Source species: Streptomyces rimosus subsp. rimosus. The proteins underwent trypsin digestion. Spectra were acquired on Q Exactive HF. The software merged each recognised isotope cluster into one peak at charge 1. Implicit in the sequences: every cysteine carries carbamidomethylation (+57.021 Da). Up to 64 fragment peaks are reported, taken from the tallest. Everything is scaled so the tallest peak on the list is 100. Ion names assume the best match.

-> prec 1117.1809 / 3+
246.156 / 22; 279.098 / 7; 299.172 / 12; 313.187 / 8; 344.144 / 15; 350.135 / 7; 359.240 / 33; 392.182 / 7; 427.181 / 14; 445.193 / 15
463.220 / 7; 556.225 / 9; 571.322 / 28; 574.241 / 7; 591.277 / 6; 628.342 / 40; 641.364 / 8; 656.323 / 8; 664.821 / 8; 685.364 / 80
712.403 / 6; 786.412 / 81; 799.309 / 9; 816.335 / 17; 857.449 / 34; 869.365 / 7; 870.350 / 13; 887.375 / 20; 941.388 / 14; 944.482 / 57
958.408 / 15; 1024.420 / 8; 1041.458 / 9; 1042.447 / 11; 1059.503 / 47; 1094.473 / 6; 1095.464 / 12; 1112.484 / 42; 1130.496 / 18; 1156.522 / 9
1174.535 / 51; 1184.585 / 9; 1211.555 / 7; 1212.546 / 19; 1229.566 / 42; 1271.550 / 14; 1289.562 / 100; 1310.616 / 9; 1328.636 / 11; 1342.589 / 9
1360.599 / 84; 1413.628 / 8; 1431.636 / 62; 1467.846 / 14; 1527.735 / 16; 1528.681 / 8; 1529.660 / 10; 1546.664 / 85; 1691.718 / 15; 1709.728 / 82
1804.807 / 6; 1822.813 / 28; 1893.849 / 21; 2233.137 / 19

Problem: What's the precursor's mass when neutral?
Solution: The m/z less the proton mass (1.00728), all multiplied by 3, is 3348.521 Da.

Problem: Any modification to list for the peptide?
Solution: None to report.

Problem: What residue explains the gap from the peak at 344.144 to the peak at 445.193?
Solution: The interval measures 101.049 and matches threonine (T), residue mass 101.048.

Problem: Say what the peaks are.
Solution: y2+ 246.156; y3+ 359.240; y5+ 571.322; y6+ 628.342; y7+ 685.364; y8+ 786.412; y9+ 857.449; y10+ 944.482; y11+ 1059.503; y12+ 1174.535; y13+ 1289.562; y14+ 1360.599; y15+ 1431.636; y16+ 1546.664; y17+ 1709.728; y18+ 1822.813; y19+ 1893.849; b3+ 344.144; b4+ 445.193; b5+ 574.241; b7+ 816.335; b8+ 887.375; b9+ 958.408; b11+ 1130.496; b12+ 1229.566; b13+ 1328.636; b15+ 1527.735; y12-H2O+ 1156.522; y13-H2O+ 1271.550; y14-H2O+ 1342.589; y15-H2O+ 1413.628; y17-H2O+ 1691.718; y18-H2O+ 1804.807; b4-H2O+ 427.181; b5-H2O+ 556.225; b7-NH3+ 799.309; b8-H2O+ 869.365; b8-NH3+ 870.350; b9-NH3+ 941.388; b10-H2O+ 1041.458; b11-H2O+ 1112.484; b12-H2O+ 1211.555; b12-NH3+ 1212.546; b13-H2O+ 1310.616; YD internal 279.098; VQA internal 299.172; QAL internal 313.187; YDA internal 350.135; LYD internal 392.182; ALYD internal 463.220

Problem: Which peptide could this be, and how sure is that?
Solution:
* DDLTENQAATAVVQALYDAADDDSATGGPDLAR	99%

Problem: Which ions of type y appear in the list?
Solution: y2, y3, y5, y6, y7, y8, y9, y10, y11, y12, y13, y14, y15, y16, y17, y18 and y19.

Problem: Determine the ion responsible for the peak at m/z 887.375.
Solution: m/z: 887.375 | Ion: b8+ | Description: the first 8 residues (DDLTENQA), charge 1+